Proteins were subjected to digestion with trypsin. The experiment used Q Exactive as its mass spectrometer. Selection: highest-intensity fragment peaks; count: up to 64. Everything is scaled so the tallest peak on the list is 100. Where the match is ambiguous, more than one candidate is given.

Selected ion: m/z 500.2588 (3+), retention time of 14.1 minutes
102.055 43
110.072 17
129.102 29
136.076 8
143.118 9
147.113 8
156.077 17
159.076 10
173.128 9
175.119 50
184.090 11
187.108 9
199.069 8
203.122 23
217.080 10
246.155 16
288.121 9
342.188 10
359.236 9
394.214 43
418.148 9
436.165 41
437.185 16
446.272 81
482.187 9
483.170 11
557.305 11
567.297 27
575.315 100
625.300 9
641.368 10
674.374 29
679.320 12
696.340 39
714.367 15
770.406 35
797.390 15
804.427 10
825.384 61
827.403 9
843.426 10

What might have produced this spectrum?
ANRPQEEVESIAR
Confidence: high
Other possibilities: -

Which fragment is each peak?
102.055 = E immonium; 175.119 = y1; 199.069 = internal-ES-H2O; 217.080 = internal-ES; 246.155 = y2; 342.188 = b3; 359.236 = y3; 446.272 = y4; 557.305 = y5-H2O; 567.297 = b5; 575.315 = y5; 674.374 = y6; 679.320 = b6-NH3; 696.340 = b6; 714.367 = y12²⁺; 797.390 = a7; 825.384 = b7

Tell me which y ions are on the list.
y1, y2, y3, y4, y5, y6 and y12.

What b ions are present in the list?
b3, b5, b6 and b7.

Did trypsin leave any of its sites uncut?
The peptide contains none.